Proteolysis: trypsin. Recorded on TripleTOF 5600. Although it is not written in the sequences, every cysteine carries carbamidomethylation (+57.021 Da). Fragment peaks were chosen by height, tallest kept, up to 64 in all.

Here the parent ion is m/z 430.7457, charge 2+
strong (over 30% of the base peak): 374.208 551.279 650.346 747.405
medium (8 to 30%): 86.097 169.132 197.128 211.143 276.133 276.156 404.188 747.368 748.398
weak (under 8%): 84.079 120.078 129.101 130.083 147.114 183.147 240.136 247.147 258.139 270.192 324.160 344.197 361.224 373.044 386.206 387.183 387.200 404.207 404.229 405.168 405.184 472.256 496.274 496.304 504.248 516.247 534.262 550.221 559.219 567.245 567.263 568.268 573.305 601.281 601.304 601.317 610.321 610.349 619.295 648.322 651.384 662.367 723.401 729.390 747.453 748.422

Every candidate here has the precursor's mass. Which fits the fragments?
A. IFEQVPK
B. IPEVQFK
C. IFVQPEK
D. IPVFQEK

D

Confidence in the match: near certain
Ions assigned:
| m/z | ion |
|---|---|
| 147.11 | y(1) |
| 276.16 | y(2) |
| 404.21 | y(3) |
| 551.28 | y(4) |
| 650.35 | y(5) |
| 747.41 | y(6) |
| 374.21 | y(6)^2 |
| 211.14 | b(2) |
| 129.10 | y(1)-18 |
| 386.21 | y(3)-18 |
| 387.18 | y(3)-17 |
| 534.26 | y(4)-17 |
| 729.39 | y(6)-18 |
| 183.15 | a(2) |
| 169.13 | int PV-28 |
| 197.13 | int PV |
| 276.13 | int FQ |
| 344.20 | int PVF |
| 472.26 | int PVFQ |
| 84.08 | imm K-17 |
| 86.10 | imm L/I |
| 120.08 | imm F |